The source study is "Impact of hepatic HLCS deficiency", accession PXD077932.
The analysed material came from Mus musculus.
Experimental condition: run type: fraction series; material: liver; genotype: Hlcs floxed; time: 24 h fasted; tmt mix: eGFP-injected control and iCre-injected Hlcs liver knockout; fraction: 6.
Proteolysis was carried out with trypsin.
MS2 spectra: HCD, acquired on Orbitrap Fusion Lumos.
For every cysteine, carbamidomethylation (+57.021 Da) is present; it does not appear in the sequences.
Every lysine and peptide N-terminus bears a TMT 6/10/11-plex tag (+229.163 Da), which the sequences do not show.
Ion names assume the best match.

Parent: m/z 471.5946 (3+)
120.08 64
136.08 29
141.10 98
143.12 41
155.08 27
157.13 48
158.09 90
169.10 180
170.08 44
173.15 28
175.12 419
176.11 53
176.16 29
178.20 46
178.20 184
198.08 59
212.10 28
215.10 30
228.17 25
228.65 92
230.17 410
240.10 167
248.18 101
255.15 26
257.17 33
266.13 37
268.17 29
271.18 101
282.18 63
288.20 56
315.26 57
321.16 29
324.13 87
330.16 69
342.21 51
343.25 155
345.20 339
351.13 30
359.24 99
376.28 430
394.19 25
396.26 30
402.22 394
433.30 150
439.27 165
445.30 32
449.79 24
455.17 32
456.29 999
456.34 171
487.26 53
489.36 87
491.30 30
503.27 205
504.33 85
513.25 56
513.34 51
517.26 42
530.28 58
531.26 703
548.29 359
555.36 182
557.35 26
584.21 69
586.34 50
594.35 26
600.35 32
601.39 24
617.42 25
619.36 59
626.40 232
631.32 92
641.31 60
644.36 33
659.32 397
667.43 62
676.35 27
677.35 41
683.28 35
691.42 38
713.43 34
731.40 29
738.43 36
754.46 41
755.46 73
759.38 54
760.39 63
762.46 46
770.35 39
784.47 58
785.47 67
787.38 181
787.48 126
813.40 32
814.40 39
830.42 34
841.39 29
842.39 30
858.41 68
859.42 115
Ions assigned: 175.12 y1 | 288.20 y2 | 359.24 y3 | 456.29 y4 | 228.65 y4++ | 555.36 y5 | 626.40 y6 | 754.46 y7 | 345.20 b1 | 402.22 b2 | 531.26 b3 | 659.32 b4 | 787.38 b5 | 858.41 b6 | 158.09 y1-NH3 | 271.18 y2-NH3 | 342.21 y3-NH3 | 439.27 y4-NH3 | 513.25 b3-H2O | 641.31 b4-H2O | 770.35 b5-NH3 | 841.39 b6-NH3 | 503.27 a3 | 631.32 a4 | 759.38 a5 | 830.42 a6 | 141.10 int. PA-CO | 169.10 int. PA | 268.17 int. AVP | 282.18 int. PAL | 230.17 cleaved tag | 842.39 b6-NH3 M+1
Possible peptides:
  N(deam)GEQQAVPALR - 0.99
Theoretical neutral mass: 1411.7622 Da | Intensity explained: 57% | Bonds covered: 10 of 10 | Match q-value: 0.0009 | Protein: Protein disulfide-isomerase A5 (Pdia5, Q921X9) | Protein positions: 358-368 | Precursor neutral mass: 1411.762 Da | Residues whose order the peaks leave open: none